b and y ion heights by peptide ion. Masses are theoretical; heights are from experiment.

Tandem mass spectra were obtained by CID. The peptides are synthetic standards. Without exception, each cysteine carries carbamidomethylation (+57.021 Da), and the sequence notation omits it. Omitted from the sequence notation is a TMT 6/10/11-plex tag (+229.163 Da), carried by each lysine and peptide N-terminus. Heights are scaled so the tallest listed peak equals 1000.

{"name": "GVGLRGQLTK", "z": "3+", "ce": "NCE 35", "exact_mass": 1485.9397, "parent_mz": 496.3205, "x": [188.642, 239.165, 287.192, 356.737, 359.737, 376.276, 385.248, 386.260, 388.247, 443.282, 449.277, 466.298, 477.323, 505.819, 522.840, 551.351, 556.366, 590.407, 600.885, 712.467, 718.466, 769.488, 775.488, 897.547, 1010.631, 1101.694, 1111.678], "rel_int": [40, 20, 110, 730, 30, 680, 150, 210, 10, 320, 210, 50, 1000, 160, 20, 320, 620, 510, 140, 20, 70, 20, 400, 20, 10, 10, 10], "ann": ["y1(2+)", "y2(2+)", "b1", "b5(2+)", "y4(2+)", "y1", "b6(2+)", "b2", "y5(2+)", "b3", "b7(2+)", "y6(2+)", "y2", "b8(2+)", "y7(2+)", "y8(2+)", "b4", "y3", "y9(2+)", "b5", "y4", "b6", "y5", "b7", "b8", "y8", "b9"]}

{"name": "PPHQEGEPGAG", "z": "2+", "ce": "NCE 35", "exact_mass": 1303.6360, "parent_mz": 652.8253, "x": [204.098, 301.151, 409.722, 438.232, 487.215, 489.717, 502.754, 551.280, 561.335, 579.791, 615.309, 616.257, 689.393, 744.316, 818.436, 875.457, 1004.500], "rel_int": [10, 500, 20, 20, 10, 20, 340, 130, 100, 290, 720, 170, 50, 20, 80, 30, 1000], "ann": ["y3", "y4", "b5(2+)", "b6(2+)", "y6", "y10(2+)", "b7(2+)", "b8(2+)", "b3", "b9(2+)", "b10(2+)", "y7", "b4", "y8", "b5", "b6", "b7"]}

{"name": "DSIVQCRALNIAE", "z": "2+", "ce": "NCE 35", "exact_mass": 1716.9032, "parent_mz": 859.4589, "x": [345.197, 432.229, 544.790, 545.313, 580.308, 630.346, 636.850, 643.848, 644.382, 687.364, 693.872, 750.414, 772.440, 785.932, 786.447, 932.471, 946.477, 1074.536, 1088.572, 1159.609, 1173.604, 1272.693, 1286.688, 1373.721, 1386.736], "rel_int": [170, 90, 70, 210, 50, 20, 80, 10, 180, 10, 1000, 400, 300, 660, 490, 40, 90, 120, 60, 20, 170, 40, 50, 240, 30], "ann": ["b1", "b2", "b7(2+)", "b3", "b8(2+)", "y6", "b9(2+)", "y11(2+)", "b4", "y12(2+)", "b10(2+)", "b11(2+)", "b5", "b12(2+)", "y7", "b6", "y8", "y9", "b7", "b8", "y10", "b9", "y11", "y12", "b10"]}

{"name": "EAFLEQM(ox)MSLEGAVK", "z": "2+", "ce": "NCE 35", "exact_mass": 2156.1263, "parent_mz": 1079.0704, "x": [359.213, 376.276, 430.250, 475.344, 546.381, 577.318, 603.403, 605.822, 690.402, 732.445, 734.373, 819.445, 845.529, 899.968, 932.561, 947.504, 1063.602, 1094.539, 1210.637, 1225.579, 1312.611, 1338.696, 1425.696, 1467.739, 1554.738, 1580.823, 1682.797, 1727.891, 1781.865], "rel_int": [219, 781, 312, 438, 156, 594, 938, 94, 594, 500, 62, 1000, 312, 94, 500, 875, 312, 125, 188, 94, 62, 125, 62, 125, 188, 62, 94, 62, 94], "ann": ["b1", "y1", "b2", "y2", "y3", "b3", "y4", "y9(2+)", "b4", "y5", "y11(2+)", "b5", "y6", "y14(2+)", "y7", "b6", "y8", "b7", "y9", "b8", "b9", "y10", "b10", "y11", "b11", "y12", "b13", "y13", "b14"]}

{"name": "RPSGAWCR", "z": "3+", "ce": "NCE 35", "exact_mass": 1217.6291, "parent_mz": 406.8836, "x": [175.119, 193.639, 242.166, 261.118, 285.682, 296.637, 314.192, 325.147, 335.150, 349.711, 386.271, 417.190, 442.751, 483.324, 521.229, 522.766, 570.356, 592.266, 649.287, 698.415, 736.320, 833.372, 884.494], "rel_int": [614, 158, 88, 140, 105, 333, 404, 35, 597, 263, 1000, 105, 965, 88, 930, 965, 18, 368, 298, 70, 105, 175, 35], "ann": ["y1", "b1(2+)", "b2(2+)", "y3(2+)", "b3(2+)", "y4(2+)", "b4(2+)", "y5(2+)", "y2", "b5(2+)", "b1", "y7(2+)", "b6(2+)", "b2", "y3", "b7(2+)", "b3", "y4", "y5", "b5", "y6", "y7", "b6"]}

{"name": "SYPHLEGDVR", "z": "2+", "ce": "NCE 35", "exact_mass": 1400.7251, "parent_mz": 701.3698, "x": [274.187, 317.202, 414.234, 446.236, 461.741, 478.756, 480.266, 564.780, 575.278, 577.318, 614.314, 688.362, 714.377, 825.421, 827.461, 922.474, 956.504, 1085.537, 1128.552, 1227.621], "rel_int": [700, 70, 10, 60, 30, 40, 160, 150, 20, 10, 40, 30, 60, 20, 60, 240, 160, 50, 1000, 30], "ann": ["y2", "b1", "b5(2+)", "y4", "y8(2+)", "b6(2+)", "b2", "b8(2+)", "y5", "b3", "b9(2+)", "y6", "b4", "y7", "b5", "y8", "b6", "y9", "b8", "b9"]}